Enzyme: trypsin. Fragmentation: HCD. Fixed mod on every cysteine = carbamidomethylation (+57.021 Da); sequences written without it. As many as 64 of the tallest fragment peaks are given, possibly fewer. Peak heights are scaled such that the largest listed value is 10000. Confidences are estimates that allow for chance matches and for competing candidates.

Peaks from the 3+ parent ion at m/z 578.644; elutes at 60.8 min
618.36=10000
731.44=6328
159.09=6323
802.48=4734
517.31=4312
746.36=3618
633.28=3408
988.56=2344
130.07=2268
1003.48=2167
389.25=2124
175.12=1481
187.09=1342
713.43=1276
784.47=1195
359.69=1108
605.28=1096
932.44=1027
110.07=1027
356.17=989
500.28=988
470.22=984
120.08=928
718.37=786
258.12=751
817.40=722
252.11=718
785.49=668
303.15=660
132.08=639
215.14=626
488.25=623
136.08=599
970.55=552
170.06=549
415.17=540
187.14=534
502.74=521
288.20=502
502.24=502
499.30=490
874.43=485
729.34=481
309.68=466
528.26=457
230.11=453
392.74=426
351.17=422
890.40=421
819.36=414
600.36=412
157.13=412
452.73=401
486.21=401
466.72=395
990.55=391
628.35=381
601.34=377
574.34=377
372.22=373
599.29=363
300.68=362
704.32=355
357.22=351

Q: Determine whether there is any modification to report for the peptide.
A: No, none to report.

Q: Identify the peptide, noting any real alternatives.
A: FAHNYIWALTQTLR
Confidence in the match: very strong

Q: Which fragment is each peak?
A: immonium H = 110.07 | immonium F = 120.08 | immonium Y = 136.08 | immonium W = 159.09 | y1 = 175.12 | internal LT-CO = 187.14 | internal LT = 215.14 | internal HN = 252.11 | internal WA = 258.12 | y2 = 288.20 | y5-H2O^2 = 300.68 | y5^2 = 309.68 | b3 = 356.17 | y6-H2O^2 = 357.22 | y3-NH3 = 372.22 | y3 = 389.25 | y7-H2O^2 = 392.74 | internal HNY = 415.17 | b7^2 = 466.72 | b4 = 470.22 | internal AHNY = 486.21 | y4-H2O = 499.30 | y4-NH3 = 500.28 | b8^2 = 502.24 | b8^2 iso1 = 502.74 | y4 = 517.31 | internal HNYI = 528.26 | y5-NH3 = 601.34 | a5 = 605.28 | y5 = 618.36 | b5 = 633.28 | y6-H2O = 713.43 | a6 = 718.37 | b6-NH3 = 729.34 | y6 = 731.44 | b6 = 746.36 | y7-H2O = 784.47 | y7 = 802.48 | b7 = 932.44 | y8-H2O = 970.55 | y8 = 988.56 | b8 = 1003.48

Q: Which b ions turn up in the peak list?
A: b3, b4, b5, b6, b7 and b8.

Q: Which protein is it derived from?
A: Neurogenin-3 (NEUROG3, Q9Y4Z2), residues 127 to 140.

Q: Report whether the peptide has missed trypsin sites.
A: Zero missed sites.